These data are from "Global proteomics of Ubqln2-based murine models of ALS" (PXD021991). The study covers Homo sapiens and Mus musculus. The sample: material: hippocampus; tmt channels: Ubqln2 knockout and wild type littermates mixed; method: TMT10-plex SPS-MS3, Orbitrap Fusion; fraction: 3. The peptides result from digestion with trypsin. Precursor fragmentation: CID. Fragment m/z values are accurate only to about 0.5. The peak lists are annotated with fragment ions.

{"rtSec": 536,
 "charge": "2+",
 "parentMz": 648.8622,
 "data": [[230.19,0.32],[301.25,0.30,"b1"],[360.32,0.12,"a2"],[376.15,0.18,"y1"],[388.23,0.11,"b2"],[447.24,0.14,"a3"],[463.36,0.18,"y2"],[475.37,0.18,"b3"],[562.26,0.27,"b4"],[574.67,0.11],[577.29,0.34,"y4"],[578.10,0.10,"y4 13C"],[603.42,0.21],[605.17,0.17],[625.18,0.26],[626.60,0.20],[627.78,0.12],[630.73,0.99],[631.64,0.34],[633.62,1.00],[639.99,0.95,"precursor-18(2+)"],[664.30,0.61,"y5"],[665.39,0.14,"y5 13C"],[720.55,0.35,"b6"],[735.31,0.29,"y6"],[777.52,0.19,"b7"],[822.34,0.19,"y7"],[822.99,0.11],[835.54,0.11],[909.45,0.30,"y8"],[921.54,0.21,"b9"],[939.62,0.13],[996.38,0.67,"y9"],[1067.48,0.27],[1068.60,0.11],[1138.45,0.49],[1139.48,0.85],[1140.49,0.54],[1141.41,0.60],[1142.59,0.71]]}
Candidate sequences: {"(tmt)-ASSSASGGSK(tmt)": "99%"}
Modifications: a TMT 6/10/11-plex tag on the N-terminus and a TMT 6/10/11-plex tag on K10
Calculated monoisotopic mass: 1295.7087 Da
Share of listed intensity explained: 43%
Neutral mass: 1295.710 Da
Termini: one end was not made by the enzyme